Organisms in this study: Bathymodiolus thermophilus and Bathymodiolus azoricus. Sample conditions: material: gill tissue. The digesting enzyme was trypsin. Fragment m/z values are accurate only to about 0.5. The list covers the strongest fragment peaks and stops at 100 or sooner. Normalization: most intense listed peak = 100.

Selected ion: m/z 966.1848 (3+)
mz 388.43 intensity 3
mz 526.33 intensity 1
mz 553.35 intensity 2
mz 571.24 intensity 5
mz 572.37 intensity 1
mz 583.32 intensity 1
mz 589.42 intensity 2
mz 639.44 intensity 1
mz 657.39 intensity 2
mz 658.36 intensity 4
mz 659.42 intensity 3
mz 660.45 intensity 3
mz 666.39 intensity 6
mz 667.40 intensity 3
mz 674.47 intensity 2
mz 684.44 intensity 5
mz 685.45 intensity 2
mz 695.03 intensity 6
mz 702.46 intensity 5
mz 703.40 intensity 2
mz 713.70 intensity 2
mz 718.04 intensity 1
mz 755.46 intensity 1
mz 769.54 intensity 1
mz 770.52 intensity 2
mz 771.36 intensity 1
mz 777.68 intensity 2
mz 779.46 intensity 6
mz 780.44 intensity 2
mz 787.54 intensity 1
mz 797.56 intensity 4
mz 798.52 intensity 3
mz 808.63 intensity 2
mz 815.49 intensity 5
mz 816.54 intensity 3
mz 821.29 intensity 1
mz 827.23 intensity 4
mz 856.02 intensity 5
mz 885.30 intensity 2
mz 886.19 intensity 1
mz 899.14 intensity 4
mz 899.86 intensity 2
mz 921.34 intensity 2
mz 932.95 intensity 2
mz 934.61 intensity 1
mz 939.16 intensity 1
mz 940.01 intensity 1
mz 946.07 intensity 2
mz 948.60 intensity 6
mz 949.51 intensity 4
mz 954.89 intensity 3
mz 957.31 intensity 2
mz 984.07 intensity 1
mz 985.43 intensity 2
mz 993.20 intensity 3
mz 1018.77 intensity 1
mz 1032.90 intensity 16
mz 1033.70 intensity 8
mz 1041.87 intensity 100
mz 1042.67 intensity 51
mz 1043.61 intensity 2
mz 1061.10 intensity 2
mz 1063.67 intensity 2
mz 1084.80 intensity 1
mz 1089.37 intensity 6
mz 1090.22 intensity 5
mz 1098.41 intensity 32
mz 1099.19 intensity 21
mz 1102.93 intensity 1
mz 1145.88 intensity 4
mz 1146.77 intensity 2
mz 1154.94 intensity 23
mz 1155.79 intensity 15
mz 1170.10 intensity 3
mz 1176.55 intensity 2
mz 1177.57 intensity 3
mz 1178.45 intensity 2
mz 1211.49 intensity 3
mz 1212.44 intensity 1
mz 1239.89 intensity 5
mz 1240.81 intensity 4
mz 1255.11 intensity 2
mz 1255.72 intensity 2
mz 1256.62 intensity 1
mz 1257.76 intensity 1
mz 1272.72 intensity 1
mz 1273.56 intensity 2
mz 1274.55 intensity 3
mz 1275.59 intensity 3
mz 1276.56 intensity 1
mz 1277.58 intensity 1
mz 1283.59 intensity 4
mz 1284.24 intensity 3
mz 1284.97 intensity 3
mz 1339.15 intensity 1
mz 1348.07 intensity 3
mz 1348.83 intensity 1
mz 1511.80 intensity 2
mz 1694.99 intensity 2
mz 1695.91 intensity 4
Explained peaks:
ion	m/z
y3 +GRR	388.43
y20(2+)	993.20
y21(2+) +P	1041.87
y22(2+) +I	1098.41
y23(2+) +I	1154.94
y25(2+) +GL	1239.89
b7	702.46
b8 +I	815.49
b6-H2O	571.24
b7-H2O	684.44
y21-H2O(2+) or y21-NH3(2+)	1032.90
b6-H2O iso1	572.37
b7-H2O iso1	685.45
b7 iso1	703.40
b8 iso1	816.54
Sequence: TTESGLIIPGSASEKPSEGIIVAVGN[Deamidated]GRR (leaning)
Observed mass: 2895.533 Da